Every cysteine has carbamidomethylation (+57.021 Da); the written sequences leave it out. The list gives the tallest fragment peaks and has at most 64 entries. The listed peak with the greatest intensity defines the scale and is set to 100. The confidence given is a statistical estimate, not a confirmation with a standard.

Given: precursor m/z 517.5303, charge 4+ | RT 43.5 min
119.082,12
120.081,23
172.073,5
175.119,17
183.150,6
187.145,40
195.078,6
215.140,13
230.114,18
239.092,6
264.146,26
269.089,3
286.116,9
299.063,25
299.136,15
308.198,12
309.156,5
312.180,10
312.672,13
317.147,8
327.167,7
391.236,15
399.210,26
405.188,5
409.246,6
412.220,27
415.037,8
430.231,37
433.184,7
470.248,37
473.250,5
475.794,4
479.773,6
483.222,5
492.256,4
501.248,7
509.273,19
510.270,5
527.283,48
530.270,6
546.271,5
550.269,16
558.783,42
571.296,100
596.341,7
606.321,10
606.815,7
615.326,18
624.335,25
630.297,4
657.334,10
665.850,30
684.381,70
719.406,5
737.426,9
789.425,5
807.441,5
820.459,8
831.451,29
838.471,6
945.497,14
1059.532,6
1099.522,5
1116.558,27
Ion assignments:
m/z 120.081: imm. F
m/z 172.073: int GN
m/z 175.119: y1
m/z 187.145: int IT-CO
m/z 215.140: int IT
m/z 230.114: b2
m/z 286.116: int GNN
m/z 299.136: b3-H2O
m/z 308.198: int LPP
m/z 312.180: y2
m/z 317.147: b3
m/z 399.210: y3
m/z 409.246: int PPIT
m/z 412.220: b4-H2O
m/z 430.231: b4
m/z 433.184: int GNNF
m/z 470.248: y4
m/z 473.250: y8++
m/z 509.273: b5-H2O
m/z 527.283: b5
m/z 530.270: y9++
m/z 550.269: y10-NH3++
m/z 558.783: y10++
m/z 571.296: y5
m/z 596.341: a6
m/z 606.321: b6-H2O
m/z 606.815: y11-NH3++
m/z 615.326: y11++
m/z 624.335: b6
m/z 657.334: y12-NH3++
m/z 665.850: y12++
m/z 684.381: y6
m/z 719.406: b7-H2O
m/z 737.426: b7
m/z 820.459: b8-H2O
m/z 831.451: y7
m/z 838.471: b8
m/z 945.497: y8
m/z 1059.532: y9
m/z 1099.522: y10-NH3
m/z 1116.558: y10
Peptide: TQSLPPITLGNNFLTASHR
Estimated confidence: very strong
Modifications: none; Molecular formula: C91H147N27O28; Monoisotopic mass: 2066.0909 Da; Backbone bonds with an ion: 17 of 18; Residues whose order the peaks leave open: T1-Q2

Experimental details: The sample derives from Homo sapiens. The protease here was trypsin. Precursors were fragmented using HCD.